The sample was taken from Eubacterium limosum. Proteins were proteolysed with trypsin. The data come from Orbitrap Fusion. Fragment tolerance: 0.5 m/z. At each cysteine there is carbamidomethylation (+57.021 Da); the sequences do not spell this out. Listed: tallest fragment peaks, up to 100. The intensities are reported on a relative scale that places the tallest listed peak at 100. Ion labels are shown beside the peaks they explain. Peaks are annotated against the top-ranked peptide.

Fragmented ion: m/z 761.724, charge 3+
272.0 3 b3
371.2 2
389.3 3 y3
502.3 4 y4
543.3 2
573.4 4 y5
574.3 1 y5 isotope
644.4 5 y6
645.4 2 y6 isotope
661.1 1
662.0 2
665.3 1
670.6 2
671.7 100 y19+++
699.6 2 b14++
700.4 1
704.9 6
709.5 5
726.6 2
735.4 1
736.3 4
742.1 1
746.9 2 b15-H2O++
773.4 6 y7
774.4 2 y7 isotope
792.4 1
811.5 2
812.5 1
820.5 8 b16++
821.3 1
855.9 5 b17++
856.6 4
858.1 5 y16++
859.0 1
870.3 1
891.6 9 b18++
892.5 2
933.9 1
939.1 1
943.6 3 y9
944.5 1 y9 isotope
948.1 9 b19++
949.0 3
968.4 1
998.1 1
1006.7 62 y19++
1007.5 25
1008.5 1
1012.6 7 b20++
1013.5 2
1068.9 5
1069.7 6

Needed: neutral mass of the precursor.
The m/z less the proton mass (1.00728), all multiplied by 3, is 2282.150 Da.

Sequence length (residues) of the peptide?
Number of residues: 22.

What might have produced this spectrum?
DGVPSIMNPDDKAGLEAALELK
Confidence in the match: 99%

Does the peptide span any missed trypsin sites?
1 altogether: after K12.

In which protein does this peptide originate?
Electron transfer flavoprotein small subunit (B2M23_01175, A0AAC9W1U6), residues 28 to 49 (not unique: other genes encoding it, 1).